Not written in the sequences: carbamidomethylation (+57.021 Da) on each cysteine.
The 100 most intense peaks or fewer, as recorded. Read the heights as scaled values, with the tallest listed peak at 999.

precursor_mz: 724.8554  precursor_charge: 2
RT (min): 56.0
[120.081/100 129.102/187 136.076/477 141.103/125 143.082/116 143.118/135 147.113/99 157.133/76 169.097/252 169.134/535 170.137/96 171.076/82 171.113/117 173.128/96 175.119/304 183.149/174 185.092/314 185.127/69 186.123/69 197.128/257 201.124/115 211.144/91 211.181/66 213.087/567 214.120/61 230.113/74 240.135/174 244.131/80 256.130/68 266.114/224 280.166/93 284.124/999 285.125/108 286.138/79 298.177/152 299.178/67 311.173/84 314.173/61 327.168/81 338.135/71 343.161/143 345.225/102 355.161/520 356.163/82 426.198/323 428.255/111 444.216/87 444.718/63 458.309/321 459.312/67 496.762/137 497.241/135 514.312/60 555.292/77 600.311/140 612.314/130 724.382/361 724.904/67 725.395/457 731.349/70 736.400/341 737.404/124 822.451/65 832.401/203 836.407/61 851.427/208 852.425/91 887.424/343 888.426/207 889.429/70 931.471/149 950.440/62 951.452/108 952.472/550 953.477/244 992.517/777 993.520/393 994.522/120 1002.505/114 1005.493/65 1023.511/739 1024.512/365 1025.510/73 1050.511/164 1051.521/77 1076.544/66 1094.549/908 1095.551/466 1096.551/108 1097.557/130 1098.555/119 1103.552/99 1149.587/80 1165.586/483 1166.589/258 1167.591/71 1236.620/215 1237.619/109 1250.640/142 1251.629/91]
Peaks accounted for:
m/z 175.119: y1
m/z 345.225: y3
m/z 458.309: y4
m/z 736.400: y6
m/z 851.427: y7
m/z 952.472: y8
m/z 1023.511: y9
m/z 1094.549: y10
m/z 1165.586: y11
m/z 1236.620: y12
m/z 213.087: b2
m/z 284.124: b3
m/z 355.161: b4
m/z 426.198: b5
m/z 497.241: b6
m/z 1005.493: y9-18
m/z 1076.544: y10-18
m/z 266.114: b3-18
m/z 185.092: a2
m/z 256.130: a3
m/z 327.168: a4
m/z 141.103: int(PA-28)
m/z 143.082: int(AA)
m/z 143.118: int(AV-28)
m/z 157.133: int(IA-28)
m/z 169.097: int(PA)
m/z 171.113: int(AV)
m/z 185.127: int(IA)
m/z 214.120: int(AAA)
m/z 240.135: int(PAA)
m/z 244.131: int(AAT)
m/z 311.173: int(PAAA)
m/z 136.076: Imm-Y
m/z 285.125: b3 M+1
m/z 356.163: b4 M+1
m/z 459.312: y4 M+1
m/z 737.404: y6 M+1
m/z 852.425: y7 M+1
m/z 953.477: y8 M+1
m/z 1024.512: y9 M+1
m/z 1025.510: y9 M+2
m/z 1095.551: y10 M+1
m/z 1096.551: y10 M+2
m/z 1097.557: y10 M+3
m/z 1166.589: y11 M+1
m/z 1167.591: y11 M+2
m/z 1237.619: y12 M+1
Best match: DPAAAATDYDIAVR (very high)
Modified residues: none | Molecular formula: C62H97N17O23 | Intensity explained: 59% | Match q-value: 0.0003 | Order taken from the database: D1-P2, Y9-D10, A12-V13

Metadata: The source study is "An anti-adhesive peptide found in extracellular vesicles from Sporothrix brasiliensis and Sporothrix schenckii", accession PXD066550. Sample species: Sporothrix sp. Digestion protease: trypsin. MS2 spectra: HCD, acquired on Orbitrap Exploris 480.